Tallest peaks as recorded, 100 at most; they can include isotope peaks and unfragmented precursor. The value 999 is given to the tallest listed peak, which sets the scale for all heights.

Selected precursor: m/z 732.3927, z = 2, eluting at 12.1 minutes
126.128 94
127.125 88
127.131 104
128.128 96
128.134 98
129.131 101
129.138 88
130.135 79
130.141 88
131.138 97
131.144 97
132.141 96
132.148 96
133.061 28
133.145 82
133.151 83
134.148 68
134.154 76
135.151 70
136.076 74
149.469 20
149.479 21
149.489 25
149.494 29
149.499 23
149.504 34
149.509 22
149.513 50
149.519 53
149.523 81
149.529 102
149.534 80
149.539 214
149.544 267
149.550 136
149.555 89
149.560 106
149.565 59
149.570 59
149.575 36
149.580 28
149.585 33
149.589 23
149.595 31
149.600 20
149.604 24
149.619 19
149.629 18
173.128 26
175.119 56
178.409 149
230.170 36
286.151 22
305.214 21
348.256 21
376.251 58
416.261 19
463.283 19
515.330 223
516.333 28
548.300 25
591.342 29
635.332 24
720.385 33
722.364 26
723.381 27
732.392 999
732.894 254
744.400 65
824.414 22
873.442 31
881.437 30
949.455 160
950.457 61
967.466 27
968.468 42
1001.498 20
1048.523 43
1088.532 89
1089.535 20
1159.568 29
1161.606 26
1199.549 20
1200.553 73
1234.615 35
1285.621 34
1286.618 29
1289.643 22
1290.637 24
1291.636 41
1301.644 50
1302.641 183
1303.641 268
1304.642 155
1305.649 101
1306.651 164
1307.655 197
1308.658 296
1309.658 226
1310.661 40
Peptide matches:
1) (+304.21)-ASQEGGDVLGAR (prob. 0.99)
Precursor error: +0.5 ppm
Backbone bonds with an ion: 8 of 11
Protein match: Low density lipoprotein receptor adapter protein 1 (LDLRAP1, Q5SW96)
Residues: 185-196
Species: Homo sapiens
Residues whose order the peaks leave open: G5-D7, G10-A11
Fragment assignments: 175.119 (y1 +R), 416.261 (y4 +LGA), 515.330 (y5 +V), 744.400 (y8 +GGD), 873.442 (y9 +E), 1001.498 (y10 +Q), 1088.532 (y11 +S), 376.251 (b1 +(+304.21)-A), 463.283 (b2 +S), 591.342 (b3 +Q), 720.385 (b4 +E), 949.455 (b7 +GGD), 1048.523 (b8 +V), 1161.606 (b9 +L), 286.151 (y3-NH3), 348.256 (a1), 723.381 (prec-H2O++), 732.392 (prec++), 305.214 (cleaved tag), 126.128 (reporter), 127.125 (reporter), 127.131 (reporter), 128.128 (reporter), 128.134 (reporter), 129.131 (reporter), 129.138 (reporter), 130.135 (reporter), 130.141 (reporter), 131.138 (reporter), 131.144 (reporter), 132.141 (reporter), 132.148 (reporter), 133.145 (reporter), 133.151 (reporter), 134.148 (reporter), 134.154 (reporter), 135.151 (reporter), 516.333 (y5 isotope), 732.894 (prec++ isotope), 950.457 (b7 isotope), 1089.535 (y11 isotope)

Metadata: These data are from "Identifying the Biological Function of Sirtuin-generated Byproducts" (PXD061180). Biological source: Homo sapiens. Sample details: strain: HCT116; material: cell lysate; extract: soluble fraction after 48-58 °C heat gradient; multiplexed treatments: water control, O-acetyl-ADP-ribose, ADP-ribose, nicotinamide, NAD, AMP (1 mM each). The proteins were cleaved with trypsin. Note that the data were acquired on Orbitrap Fusion Lumos with HCD fragmentation.